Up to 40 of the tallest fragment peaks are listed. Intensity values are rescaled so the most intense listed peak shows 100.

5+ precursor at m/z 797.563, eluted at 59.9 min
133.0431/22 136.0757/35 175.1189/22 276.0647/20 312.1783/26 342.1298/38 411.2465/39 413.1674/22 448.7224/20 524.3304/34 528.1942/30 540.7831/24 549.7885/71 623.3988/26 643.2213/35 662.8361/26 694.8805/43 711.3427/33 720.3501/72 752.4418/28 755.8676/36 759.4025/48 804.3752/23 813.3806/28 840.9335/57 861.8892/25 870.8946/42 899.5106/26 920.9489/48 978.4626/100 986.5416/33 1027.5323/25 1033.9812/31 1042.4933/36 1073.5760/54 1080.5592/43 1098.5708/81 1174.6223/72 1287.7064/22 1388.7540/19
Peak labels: immonium C(cam) (133.0431); immonium Y (136.0757); y1+ (175.1189); DC(cam) internal (276.0647); y2+ (312.1783); PED internal (342.1298); y3+ (411.2465); APED internal (413.1674); b7-H2O++ (448.7224); y4+ (524.3304); PEDAD internal (528.1942); b9-H2O++ (540.7831); b9++ (549.7885); y5+ (623.3988); PEDADD internal (643.2213); b11++ (662.8361); y12++ (694.8805); b12-H2O++ (711.3427); b12++ (720.3501); y6+ (752.4418); b13++ (755.8676); y13++ (759.4025); b14-H2O++ (804.3752); b14++ (813.3806); y14++ (840.9335); b15-H2O++ (861.8892); b15++ (870.8946); y7+ (899.5106); y15++ (920.9489); y16++ (978.4626); y8+ (986.5416); b8+ (1027.5323); y17-NH3++ (1033.9812); y17++ (1042.4933); y9+ (1073.5760); b9-H2O+ (1080.5592); b9+ (1098.5708); y10+ (1174.6223); y11+ (1287.7064); y12+ (1388.7540)
Best candidate: (ac)-LHQNLHELAPEDADDC(cam)QDC(cam)YETLTSSFEVIVHR
Estimated confidence: tentative, 60%
Alternative assignments: none of these (tentative, 40%)
Precursor neutral mass: 3982.779 Da

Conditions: Biological source: Caenorhabditis elegans. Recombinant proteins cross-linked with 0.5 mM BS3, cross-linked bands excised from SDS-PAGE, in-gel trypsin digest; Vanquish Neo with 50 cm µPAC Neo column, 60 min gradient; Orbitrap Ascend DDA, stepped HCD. Sample details: treatment: BS3 cross-linking; dose: 0.5 mM BS3; extract: in-gel trypsin digest of cross-linked bands. The sample was digested using trypsin. Which instrument? Orbitrap Ascend.